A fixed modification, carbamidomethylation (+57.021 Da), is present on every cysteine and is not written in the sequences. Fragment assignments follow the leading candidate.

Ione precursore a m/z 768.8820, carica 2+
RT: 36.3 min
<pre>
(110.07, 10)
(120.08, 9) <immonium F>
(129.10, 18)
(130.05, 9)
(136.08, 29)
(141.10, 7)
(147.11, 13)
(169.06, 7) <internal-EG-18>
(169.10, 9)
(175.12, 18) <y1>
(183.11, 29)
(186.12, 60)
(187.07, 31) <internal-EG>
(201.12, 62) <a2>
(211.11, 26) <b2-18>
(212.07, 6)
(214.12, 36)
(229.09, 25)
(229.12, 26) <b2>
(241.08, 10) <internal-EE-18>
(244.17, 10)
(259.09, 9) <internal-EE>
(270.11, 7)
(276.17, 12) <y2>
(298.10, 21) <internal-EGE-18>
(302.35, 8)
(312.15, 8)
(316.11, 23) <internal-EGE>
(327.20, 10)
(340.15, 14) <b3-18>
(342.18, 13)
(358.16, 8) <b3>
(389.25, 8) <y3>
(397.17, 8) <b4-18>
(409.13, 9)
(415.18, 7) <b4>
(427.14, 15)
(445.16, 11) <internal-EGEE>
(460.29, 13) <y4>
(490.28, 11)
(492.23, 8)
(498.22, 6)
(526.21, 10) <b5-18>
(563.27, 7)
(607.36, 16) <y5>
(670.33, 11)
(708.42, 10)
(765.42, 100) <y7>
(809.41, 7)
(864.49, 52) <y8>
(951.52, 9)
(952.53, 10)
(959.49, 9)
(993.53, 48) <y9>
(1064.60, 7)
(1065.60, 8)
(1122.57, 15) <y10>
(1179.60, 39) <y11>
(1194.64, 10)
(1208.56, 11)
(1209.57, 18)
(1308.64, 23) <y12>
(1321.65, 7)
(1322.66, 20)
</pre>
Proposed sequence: EVEGEEVGTFALTR
Match confidence: 99%
Other possibilities: none
Modifications: none; Molecular formula: C66H105N17O25; Intensity explained: 56%; Backbone bonds with an ion: 11 of 13; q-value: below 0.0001; Residues whose order the peaks leave open: E1-V2, G8-T9

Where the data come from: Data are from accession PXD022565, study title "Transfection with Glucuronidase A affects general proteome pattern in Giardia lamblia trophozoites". Sample species: Giardia duodenalis assemblage B. Sample details: strain: WBC6; material: trophozoites; genotype: wild type (untransfected); medium: modified TYI-S-33. The digesting enzyme was trypsin. The peptide ions were fragmented by HCD; the mass spectrometer was Q Exactive HF.